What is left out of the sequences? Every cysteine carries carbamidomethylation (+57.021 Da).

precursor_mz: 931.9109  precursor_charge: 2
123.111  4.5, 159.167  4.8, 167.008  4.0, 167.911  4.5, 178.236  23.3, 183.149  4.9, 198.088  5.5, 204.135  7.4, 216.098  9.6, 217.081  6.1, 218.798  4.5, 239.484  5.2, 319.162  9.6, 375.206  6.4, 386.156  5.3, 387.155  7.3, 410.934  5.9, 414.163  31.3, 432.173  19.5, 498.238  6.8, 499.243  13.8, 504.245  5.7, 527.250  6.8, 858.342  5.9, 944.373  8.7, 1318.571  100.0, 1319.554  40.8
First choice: SENTLPICDVDDEPMK
ID confidence: 90%
Other candidates: nothing close
Modified residues: only the fixed ones; Elemental formula: C76H123N19O31S2; Mass error: -0.1 ppm; Matched intensity: 53%; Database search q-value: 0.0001; Organism: Trichoplusia ni; Stretches of unproven order: S1-E2, N3-T4, P6-D12, P14-K16
Peaks accounted for: 375.21 y3; 504.25 y4; 1318.57 y11; 217.08 b2; 432.17 b4; 414.16 b4-H2O; 527.25 b5-H2O; 198.09 NT-H2O internal; 216.10 NT internal

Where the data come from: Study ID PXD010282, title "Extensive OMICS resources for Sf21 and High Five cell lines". The study's record names Spodoptera frugiperda and Trichoplusia ni. The sample: strain: High Five; material: cells; extract: tryptic peptides, high pH reversed-phase prefractionated; method: MaxQuant Andromeda peak list, HCD FTMS. For digestion, trypsin was used. The peak lists were processed by MaxQuant, which moves fragments of known charge to their 1+ m/z.